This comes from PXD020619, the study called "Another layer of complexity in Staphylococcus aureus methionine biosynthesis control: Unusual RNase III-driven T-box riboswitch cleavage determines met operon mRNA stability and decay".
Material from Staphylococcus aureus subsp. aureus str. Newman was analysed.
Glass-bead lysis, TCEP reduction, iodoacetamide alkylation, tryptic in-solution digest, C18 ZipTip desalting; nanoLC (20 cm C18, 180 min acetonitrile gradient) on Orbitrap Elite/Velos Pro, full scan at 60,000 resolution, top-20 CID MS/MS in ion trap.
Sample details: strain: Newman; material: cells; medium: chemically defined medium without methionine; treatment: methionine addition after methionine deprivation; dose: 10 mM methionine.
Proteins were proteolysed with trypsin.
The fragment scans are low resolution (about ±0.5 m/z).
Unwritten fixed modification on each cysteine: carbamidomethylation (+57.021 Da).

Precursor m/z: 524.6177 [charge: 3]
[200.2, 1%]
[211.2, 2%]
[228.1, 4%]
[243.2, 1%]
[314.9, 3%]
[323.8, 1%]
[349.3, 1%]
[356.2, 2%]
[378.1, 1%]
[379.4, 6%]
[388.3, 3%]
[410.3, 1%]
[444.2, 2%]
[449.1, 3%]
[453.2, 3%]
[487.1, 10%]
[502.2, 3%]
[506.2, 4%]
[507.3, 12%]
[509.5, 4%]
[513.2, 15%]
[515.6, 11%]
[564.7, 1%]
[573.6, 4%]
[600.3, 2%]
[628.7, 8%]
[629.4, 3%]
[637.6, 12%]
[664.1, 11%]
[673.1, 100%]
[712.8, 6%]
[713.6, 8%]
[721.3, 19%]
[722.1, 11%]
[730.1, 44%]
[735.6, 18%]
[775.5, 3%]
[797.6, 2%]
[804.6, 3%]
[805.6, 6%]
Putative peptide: LNAQKLEEENKQK [0.99]
PTMs: none
Theoretical neutral mass: 1570.8315 Da
Precursor mass error: -0.1 ppm
Explained intensity: 68%
Backbone bonds with an ion: 7 of 12
Source protein: ATP synthase subunit b (atpF, A6QIV1)
Taxon: Staphylococcus aureus
Measured neutral mass: 1570.831 Da
Residues whose order the peaks leave open: L6-E7, E8-Q12
Assignments: y11++ = 673.1; y12++ = 730.1; y12-H2O++ or y12-NH3++ = 721.3; y10++ = 637.6; y11-H2O++ = 664.1; y12+++ = 487.1; y10-H2O++ or y10-NH3++ = 628.7; b12++ = 713.6; y6-H2O++ = 379.4; y9++ = 573.6; b2 = 228.1; y8++ = 509.5; y11+++ = 449.1; y6++ = 388.3; y6 = 775.5; b2-NH3 = 211.2